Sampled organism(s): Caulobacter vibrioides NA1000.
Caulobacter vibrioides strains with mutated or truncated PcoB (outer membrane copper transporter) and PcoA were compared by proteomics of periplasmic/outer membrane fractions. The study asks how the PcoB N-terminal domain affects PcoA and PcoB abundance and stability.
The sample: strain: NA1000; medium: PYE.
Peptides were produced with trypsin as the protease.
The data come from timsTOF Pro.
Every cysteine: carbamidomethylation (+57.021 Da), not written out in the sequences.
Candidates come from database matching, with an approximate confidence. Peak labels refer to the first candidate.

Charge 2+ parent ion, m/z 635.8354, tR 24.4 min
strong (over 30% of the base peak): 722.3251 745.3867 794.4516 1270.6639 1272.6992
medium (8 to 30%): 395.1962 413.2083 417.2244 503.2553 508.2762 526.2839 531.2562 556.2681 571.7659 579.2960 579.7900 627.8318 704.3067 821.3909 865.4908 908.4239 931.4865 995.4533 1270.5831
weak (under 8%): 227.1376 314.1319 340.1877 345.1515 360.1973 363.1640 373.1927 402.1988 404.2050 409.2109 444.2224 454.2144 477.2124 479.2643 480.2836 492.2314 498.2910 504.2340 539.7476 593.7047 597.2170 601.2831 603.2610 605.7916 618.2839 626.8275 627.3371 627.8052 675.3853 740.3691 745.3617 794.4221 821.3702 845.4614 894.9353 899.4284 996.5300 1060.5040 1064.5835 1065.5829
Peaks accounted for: {"y(7)": 745.39, "y(7)++": 373.19, "y(9) +SV": 931.49, "y(11)++ +PE": 579.30, "b(3) +LPE": 340.19, "b(5) +SV": 526.28, "b(4)-H2O": 409.21, "b(5)-H2O": 508.28, "a(5)": 498.29, "parent-H2O++": 626.83, "parent": 1270.66}
Match: LPESVPATSVDR (very likely)
Calculated monoisotopic mass: 1269.6565 Da
Error: -0.2 ppm
Share of listed intensity explained: 32%
Bonds covered: 3 of 11
Protein match: 3-ketoacyl-CoA thiolase (CCNA_00820, A0A0H3C6D4)
Species: Caulobacter vibrioides
Precursor neutral mass: 1269.656 Da
Likely also present: GAFSSVSMSGGAGR, charge 2, m/z 635.79; its peaks: y(4) 360.20, y(5) 417.22, y(8) 722.33, y(9) 821.39, y(10) 908.42, y(11) 995.45